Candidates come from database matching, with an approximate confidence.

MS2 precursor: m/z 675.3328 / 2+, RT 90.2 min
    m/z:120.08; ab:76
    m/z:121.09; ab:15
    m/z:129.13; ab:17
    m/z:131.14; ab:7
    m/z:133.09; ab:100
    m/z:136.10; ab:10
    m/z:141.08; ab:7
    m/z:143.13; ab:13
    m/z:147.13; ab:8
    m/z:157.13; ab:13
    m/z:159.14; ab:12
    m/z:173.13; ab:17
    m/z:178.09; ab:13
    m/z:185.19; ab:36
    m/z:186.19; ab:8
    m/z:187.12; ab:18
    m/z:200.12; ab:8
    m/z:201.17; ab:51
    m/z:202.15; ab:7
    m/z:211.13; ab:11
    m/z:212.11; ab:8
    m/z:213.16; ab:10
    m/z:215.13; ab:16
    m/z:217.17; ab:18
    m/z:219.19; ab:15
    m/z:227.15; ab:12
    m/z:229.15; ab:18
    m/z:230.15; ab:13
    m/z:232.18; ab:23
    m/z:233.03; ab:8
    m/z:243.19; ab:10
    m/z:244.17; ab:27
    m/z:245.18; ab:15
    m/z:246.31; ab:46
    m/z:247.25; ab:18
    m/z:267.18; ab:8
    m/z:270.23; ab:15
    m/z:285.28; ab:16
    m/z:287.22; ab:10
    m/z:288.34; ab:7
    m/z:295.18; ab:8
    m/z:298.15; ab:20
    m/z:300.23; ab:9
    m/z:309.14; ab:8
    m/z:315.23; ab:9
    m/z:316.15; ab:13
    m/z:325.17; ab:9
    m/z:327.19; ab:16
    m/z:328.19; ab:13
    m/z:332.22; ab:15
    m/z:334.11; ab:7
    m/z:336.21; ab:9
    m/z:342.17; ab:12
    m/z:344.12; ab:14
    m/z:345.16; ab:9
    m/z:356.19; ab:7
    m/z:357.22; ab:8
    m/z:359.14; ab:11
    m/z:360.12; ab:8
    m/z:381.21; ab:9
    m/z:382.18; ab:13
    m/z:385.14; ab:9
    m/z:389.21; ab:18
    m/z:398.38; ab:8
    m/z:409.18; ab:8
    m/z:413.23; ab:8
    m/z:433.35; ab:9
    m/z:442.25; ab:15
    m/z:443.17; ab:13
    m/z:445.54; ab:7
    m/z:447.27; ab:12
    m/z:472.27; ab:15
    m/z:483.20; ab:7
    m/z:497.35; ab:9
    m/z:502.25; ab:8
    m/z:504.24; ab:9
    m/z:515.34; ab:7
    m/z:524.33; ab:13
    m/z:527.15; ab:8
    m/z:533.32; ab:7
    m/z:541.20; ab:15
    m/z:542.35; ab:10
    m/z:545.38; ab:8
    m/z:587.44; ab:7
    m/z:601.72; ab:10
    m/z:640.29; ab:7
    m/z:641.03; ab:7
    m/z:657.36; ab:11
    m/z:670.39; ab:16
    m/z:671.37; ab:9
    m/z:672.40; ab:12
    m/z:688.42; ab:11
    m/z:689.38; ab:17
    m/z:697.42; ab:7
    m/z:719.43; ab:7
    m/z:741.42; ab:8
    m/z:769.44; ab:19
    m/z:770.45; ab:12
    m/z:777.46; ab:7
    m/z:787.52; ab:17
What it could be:
1. DLDQDTVFALVN - firm
Modified residues: none
Precursor error: -0.0 ppm
Bond coverage: 8 of 11
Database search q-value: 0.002
Measured neutral mass: 1348.651 Da
Order taken from the database: D1-L2, F8-L10
Fragment ions: 133.09 y1; 232.18 y2; 229.15 b2; 344.12 b3; 472.27 b4; 587.44 b5; 688.42 b6; 787.52 b7; 398.38 y4-H2O; 545.38 y5-H2O; 211.13 b2-H2O; 670.39 b6-H2O; 769.44 b7-H2O; 201.17 a2; 316.15 a3; 120.08 Imm-F; 770.45 b7-H2O M+1

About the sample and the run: The peptides result from digestion with trypsin. Precursor fragmentation: HCD. Low-resolution MS/MS; allow 0.5 m/z on fragment masses.